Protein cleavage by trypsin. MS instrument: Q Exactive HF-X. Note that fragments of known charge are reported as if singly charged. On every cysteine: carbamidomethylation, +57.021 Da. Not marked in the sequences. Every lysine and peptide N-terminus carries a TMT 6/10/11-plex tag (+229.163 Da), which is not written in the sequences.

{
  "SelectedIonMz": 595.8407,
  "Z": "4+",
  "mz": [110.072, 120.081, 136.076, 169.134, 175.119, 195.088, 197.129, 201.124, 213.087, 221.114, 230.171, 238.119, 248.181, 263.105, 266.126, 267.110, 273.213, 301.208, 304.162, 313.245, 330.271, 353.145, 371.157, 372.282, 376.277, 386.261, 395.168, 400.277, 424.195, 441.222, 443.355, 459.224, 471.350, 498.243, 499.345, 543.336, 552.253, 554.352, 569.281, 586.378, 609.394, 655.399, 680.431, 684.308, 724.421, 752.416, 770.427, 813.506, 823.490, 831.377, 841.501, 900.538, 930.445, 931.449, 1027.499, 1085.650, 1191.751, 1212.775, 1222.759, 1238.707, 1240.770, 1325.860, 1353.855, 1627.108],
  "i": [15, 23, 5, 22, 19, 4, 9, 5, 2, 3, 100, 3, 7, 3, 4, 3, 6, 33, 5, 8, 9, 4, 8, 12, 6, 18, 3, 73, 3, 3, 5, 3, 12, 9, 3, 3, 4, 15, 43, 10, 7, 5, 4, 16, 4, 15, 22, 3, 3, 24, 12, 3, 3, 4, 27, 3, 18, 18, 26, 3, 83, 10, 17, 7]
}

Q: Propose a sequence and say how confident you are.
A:
1) AVPGTDLKIPVFDAGHER | 99%

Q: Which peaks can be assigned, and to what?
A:
110.07,Imm-H
120.08,Imm-F
169.13,int. VP-28
175.12,y(1)
195.09,int. GH
197.13,int. VP
221.11,y(3)(2+)
230.17,intact tag
263.11,int. FD
266.13,int. AGH
267.11,int. HE
273.21,a(1)
301.21,b(1)
304.16,y(2)
371.16,int. PGTD
372.28,a(2)
395.17,int. AGHE
400.28,b(2)
424.20,y(3)-17
441.22,y(3)
443.36,int. LK-28
459.22,int. PVFD
471.35,int. LK
498.24,y(4)
552.25,y(5)-17
554.35,b(4)
569.28,y(5)
586.38,int. DLK
655.40,b(5)
684.31,y(6)
752.42,b(6)-18
770.43,b(6)
831.38,y(7)
841.50,int. PGTDLK
930.45,y(8)
1027.50,y(9)
1212.78,a(8)
1222.76,b(8)-18
1240.77,b(8)
1325.86,a(9)
1353.86,b(9)

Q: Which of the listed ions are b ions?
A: b1, b2, b4, b5, b6, b8 and b9.

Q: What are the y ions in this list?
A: y1, y2, y3, y4, y5, y6, y7, y8 and y9.

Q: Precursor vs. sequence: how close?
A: The m/z calculates to 595.8402, so the error is +0.9 ppm.